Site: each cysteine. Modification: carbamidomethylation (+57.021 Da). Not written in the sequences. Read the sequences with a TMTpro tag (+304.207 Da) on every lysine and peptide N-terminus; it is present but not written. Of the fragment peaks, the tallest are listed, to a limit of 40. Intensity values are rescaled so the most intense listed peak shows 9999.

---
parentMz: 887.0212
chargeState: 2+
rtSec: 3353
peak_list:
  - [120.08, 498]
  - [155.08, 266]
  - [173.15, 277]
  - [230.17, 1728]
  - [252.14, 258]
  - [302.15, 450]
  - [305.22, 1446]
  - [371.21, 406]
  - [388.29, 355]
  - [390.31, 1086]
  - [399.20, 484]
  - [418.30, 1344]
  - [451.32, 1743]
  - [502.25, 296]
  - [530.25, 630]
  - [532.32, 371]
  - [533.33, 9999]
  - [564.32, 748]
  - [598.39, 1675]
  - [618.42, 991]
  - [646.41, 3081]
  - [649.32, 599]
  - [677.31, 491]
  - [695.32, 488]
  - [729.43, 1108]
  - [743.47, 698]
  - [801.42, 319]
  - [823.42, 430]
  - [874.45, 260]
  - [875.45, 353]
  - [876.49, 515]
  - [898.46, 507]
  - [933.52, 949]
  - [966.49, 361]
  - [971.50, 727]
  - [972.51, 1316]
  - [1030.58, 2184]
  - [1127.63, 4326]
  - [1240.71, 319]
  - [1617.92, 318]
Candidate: LDLPPGFMFK
Match probability: 99%
Modified residues: only the fixed ones; Molecular formula: C73[13C]14H135N13[15N]4O19S; Backbone bonds with an ion: 8 of 9; Protein match: Myc box-dependent-interacting protein 1 (Bin1, O08539); Precursor neutral mass: 1772.028 Da
Peaks accounted for: immonium F at 120.08, PG internal at 155.08, PPG internal at 252.14, PGF internal at 302.15, whole tag at 305.22, a1 at 390.31, PPGF internal at 399.20, b1 at 418.30, y1 at 451.32, PPGFM internal at 530.25, b2 at 533.33, y7(2+) at 564.32, y2 at 598.39, a3 at 618.42, b3 at 646.41, PPGFMF internal at 677.31, y3 at 729.43, b4 at 743.47, y5 at 933.52, y6 at 1030.58, y7 at 1127.63, y8 at 1240.71

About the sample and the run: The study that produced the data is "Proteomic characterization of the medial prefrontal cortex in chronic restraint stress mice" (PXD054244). The sample was prepared from Mus musculus. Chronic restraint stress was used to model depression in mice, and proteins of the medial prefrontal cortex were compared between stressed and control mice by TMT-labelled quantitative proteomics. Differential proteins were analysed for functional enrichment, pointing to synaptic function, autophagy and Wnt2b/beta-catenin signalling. Peptides were generated by digestion with trypsin. Mass spectrometer used: Orbitrap Fusion Lumos.